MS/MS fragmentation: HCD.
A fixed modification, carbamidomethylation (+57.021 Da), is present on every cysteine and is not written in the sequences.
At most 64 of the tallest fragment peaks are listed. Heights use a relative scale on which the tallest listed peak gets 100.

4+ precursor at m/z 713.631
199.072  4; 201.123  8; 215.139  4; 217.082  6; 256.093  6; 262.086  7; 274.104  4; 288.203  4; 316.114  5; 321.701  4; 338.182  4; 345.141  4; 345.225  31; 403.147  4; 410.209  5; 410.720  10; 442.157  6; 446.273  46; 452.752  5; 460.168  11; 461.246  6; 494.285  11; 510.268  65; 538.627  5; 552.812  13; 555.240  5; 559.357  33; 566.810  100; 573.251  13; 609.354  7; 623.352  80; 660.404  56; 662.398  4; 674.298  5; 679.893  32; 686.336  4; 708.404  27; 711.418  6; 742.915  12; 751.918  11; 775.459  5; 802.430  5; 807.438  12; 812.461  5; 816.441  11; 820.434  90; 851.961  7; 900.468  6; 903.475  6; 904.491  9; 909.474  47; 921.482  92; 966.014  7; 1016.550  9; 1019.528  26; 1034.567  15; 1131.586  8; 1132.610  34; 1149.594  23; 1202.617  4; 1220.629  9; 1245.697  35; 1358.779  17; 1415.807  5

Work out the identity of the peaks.
| m/z | ion |
|---|---|
| 199.072 | SE-18 internal |
| 201.123 | b2 |
| 215.139 | LT internal |
| 217.082 | SE internal |
| 256.093 | GSE-18 internal |
| 262.086 | TC internal |
| 274.104 | GSE internal |
| 288.203 | y2 |
| 316.114 | EAN(deam) internal |
| 321.701 | y6-18^2+ |
| 338.182 | b3 |
| 345.141 | GSEA internal |
| 345.225 | y3 |
| 403.147 | SEAN(deam) internal |
| 410.720 | y7^2+ |
| 446.273 | y4 |
| 452.752 | b8^2+ |
| 461.246 | y8^2+ |
| 494.285 | b4 |
| 510.268 | b9^2+ |
| 559.357 | y5 |
| 566.810 | b10^2+ |
| 623.352 | b11^2+ |
| 660.404 | y6 |
| 679.893 | b12^2+ |
| 708.404 | b13^2+ |
| 742.915 | b14-18^2+ |
| 751.918 | b14^2+ |
| 775.459 | b7 |
| 802.430 | y7-18 |
| 807.438 | b15-18^2+ |
| 816.441 | b15^2+ |
| 820.434 | y7 |
| 851.961 | b16^2+ |
| 900.468 | b17-18^2+ |
| 903.475 | y8-18 |
| 909.474 | b17^2+ |
| 921.482 | y8 |
| 966.014 | b18^2+ |
| 1019.528 | b9 |
| 1034.567 | y9 |
| 1131.586 | y10-18 |
| 1132.610 | b10 |
| 1149.594 | y10 |
| 1202.617 | y11-18 |
| 1220.629 | y11 |
| 1245.697 | b11 |
| 1358.779 | b12 |
| 1415.807 | b13 |

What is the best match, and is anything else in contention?
SLHRPALEDLLLGSEAN(deam)LTCTLTGLR
Confidence: confident, 99%

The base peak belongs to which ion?
m/z 566.810, ion b10^2+, the first 10 residues (SLHRPALEDL), charge 2+.

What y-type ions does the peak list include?
y2, y3, y4, y5, y6, y7, y8, y9, y10 and y11.